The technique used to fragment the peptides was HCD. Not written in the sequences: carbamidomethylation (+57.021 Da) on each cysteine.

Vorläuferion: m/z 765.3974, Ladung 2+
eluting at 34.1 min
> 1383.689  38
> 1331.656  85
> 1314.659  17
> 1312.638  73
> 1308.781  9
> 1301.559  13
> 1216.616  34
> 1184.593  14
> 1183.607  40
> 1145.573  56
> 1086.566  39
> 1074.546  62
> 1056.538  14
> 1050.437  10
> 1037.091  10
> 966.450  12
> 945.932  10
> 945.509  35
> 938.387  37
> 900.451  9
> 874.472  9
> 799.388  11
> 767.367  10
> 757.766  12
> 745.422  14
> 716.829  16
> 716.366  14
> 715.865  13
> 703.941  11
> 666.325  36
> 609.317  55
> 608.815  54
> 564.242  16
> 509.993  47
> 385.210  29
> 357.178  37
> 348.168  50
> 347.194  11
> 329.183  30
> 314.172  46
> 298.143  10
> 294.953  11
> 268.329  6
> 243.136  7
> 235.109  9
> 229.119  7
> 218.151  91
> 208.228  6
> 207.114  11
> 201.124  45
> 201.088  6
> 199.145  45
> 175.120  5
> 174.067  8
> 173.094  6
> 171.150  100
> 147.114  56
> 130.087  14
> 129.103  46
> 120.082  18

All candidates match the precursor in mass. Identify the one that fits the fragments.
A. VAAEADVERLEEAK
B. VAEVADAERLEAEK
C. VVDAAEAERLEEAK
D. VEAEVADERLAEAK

Select C (VVDAAEAERLEEAK).

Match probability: 99%
Interpreted peaks:
147.114 → y1
218.151 → y2
347.194 → y3
745.422 → y6
874.472 → y7
945.509 → y8
1074.546 → y9
1145.573 → y10
1216.616 → y11
608.815 → y11++
1331.656 → y12
666.325 → y12++
715.865 → y13++
199.145 → b2
314.172 → b3
385.210 → b4
1183.607 → b11
1312.638 → b12
1383.689 → b13
129.103 → y1-H2O
130.087 → y1-NH3
201.124 → y2-NH3
329.183 → y3-H2O
1056.538 → y9-H2O
767.367 → b8-H2O
171.150 → a2
173.094 → int(AE-CO)
201.088 → int(AE)
243.136 → int(LE)
357.178 → int(VDAA)
609.317 → y11++ 13C
716.366 → y13++ 13C